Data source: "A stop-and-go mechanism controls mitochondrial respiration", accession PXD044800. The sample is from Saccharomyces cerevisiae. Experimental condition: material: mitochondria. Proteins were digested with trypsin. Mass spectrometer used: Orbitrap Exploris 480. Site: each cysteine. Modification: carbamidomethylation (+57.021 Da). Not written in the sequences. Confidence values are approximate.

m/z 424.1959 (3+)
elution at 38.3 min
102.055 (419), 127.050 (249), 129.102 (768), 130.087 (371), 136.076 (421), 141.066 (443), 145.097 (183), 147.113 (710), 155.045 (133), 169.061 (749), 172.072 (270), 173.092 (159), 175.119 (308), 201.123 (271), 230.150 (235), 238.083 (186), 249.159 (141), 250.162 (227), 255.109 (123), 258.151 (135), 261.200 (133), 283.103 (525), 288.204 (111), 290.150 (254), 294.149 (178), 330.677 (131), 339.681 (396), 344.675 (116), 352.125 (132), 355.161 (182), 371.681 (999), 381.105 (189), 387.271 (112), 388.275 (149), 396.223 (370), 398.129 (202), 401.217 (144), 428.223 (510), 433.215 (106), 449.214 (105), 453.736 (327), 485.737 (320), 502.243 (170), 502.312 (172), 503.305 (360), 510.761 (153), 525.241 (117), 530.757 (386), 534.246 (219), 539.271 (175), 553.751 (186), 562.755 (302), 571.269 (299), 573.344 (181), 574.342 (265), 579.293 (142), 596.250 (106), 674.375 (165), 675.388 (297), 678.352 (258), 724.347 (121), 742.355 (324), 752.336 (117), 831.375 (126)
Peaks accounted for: y1 (147.113) | y2 (294.149) | y4 (579.293) | y4²⁺ (290.150) | y5 (742.355) | y5²⁺ (371.681) | y6²⁺ (428.223) | y7²⁺ (485.737) | y9²⁺ (571.269) | y1-H2O (129.102) | y1-NH3 (130.087) | y2-CH4SO (230.150) | y4-CH4SO²⁺ (258.151) | y5-H2O (724.347) | y5-CH4SO²⁺ (339.681) | y6-CH4SO²⁺ (396.223) | y7-CH4SO²⁺ (453.736) | y8-NH3²⁺ (534.246) | y9-CH4SO²⁺ (539.271) | y9-NH3²⁺ (562.755) | b2-H2O (169.061) | b3-H2O (283.103) | b4-H2O (398.129) | a1 (102.055) | internal GN (172.072) | internal YRE (449.214) | internal YREM(+15.99) (596.250) | imm Y (136.076)
Top hit: EGNDLYREM(+15.99)K, probability 0.99
Modified residues: oxidation on M9
Chemical formula: C52H83N15O20S
Bonds covered: 7 of 9
Neutral mass: 1269.566 Da